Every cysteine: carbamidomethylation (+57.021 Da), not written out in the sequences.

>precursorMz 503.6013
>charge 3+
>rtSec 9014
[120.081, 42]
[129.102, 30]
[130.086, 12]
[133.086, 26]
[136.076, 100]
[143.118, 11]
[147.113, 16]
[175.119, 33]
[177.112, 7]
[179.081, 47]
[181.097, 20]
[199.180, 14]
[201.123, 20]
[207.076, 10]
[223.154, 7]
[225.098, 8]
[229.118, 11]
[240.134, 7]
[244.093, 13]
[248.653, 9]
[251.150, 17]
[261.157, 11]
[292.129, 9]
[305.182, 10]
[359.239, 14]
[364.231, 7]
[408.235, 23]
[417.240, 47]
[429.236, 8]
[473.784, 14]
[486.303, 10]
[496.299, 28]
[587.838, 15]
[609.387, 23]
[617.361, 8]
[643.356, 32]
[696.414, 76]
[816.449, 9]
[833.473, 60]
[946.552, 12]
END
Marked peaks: y1 = 175.12 | y3 = 359.24 | y4 = 496.30 | y4²⁺ = 248.65 | y5 = 609.39 | y6 = 696.41 | y7 = 833.47 | y7²⁺ = 417.24 | y8 = 946.55 | y8²⁺ = 473.78 | y10²⁺ = 587.84 | b1 = 207.08 | y7-NH3 = 816.45 | y7-H2O²⁺ = 408.24 | y11-NH3²⁺ = 643.36 | a1 = 179.08 | internal SI = 201.12 | internal IH-CO = 223.15 | internal HS = 225.10 | internal DI = 229.12 | internal QD = 244.09 | internal IH = 251.15 | internal IIH = 364.23 | Imm-Y = 136.08
What it could be:
- [+43.0058]-YQDIIHSIHLAR | 0.99
Formula: C67H105N21O19
Calculated mass: 1507.7896 Da
Explained intensity: 73%
Cleavages seen: 9 of 11
Residues the ladder does not order: D3-I4, L10-A11

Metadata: This sample is of Homo sapiens origin. The proteins underwent trypsin digestion. Frag. method: HCD.